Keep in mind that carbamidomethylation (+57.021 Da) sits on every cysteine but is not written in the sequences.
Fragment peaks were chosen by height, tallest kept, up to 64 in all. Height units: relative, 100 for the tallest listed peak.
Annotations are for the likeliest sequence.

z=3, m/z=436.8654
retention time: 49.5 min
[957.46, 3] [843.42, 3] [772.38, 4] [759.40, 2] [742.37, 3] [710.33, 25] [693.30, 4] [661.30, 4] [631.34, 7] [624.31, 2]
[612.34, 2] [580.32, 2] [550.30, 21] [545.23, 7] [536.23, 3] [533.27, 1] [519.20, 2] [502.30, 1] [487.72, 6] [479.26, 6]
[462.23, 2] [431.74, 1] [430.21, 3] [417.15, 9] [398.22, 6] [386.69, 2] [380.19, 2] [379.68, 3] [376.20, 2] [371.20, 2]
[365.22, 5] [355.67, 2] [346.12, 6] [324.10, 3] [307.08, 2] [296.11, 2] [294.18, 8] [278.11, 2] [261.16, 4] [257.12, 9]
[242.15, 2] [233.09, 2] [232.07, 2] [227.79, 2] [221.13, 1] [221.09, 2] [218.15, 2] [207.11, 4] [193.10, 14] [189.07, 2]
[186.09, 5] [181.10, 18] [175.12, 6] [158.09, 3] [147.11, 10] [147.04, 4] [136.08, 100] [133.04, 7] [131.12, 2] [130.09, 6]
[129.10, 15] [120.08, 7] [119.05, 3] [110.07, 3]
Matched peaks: 147.11: y1, 261.16: y3, 398.22: y4, 612.34: y6, 772.38: y7, 386.69: y7(2+), 843.42: y8, 957.46: y9, 189.07: b2, 129.10: y1-H2O, 130.09: y1-NH3, 519.20: b5-H2O, 346.12: internal-NAC, 110.07: imm. H, 133.04: imm. C(cam), 136.08: imm. Y
Proposed peptides:
#1 MGYNACTLHGGK | firm, 99%
Chemical formula: C54H85N17O17S2 | Backbone bonds with an ion: 8 of 11 | From protein: Probable ATP-dependent RNA helicase DDX23 (Ddx23, D3Z0M9) | Location: 686-697
Apparently also in the isolation window: YCANAFK, 2+, precursor 437.20. Ions: 294.18: y2, 324.10: b2, 365.22: y3, 479.26: y4, 550.30: y5, 710.33: y6

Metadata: The sample originates from Mus musculus. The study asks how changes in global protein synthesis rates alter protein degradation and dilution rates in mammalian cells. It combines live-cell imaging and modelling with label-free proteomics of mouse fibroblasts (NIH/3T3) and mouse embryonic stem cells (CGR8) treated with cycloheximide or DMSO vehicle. The protease here was trypsin. The mass spectrometer used was Orbitrap Exploris 480, with HCD as the fragmentation method.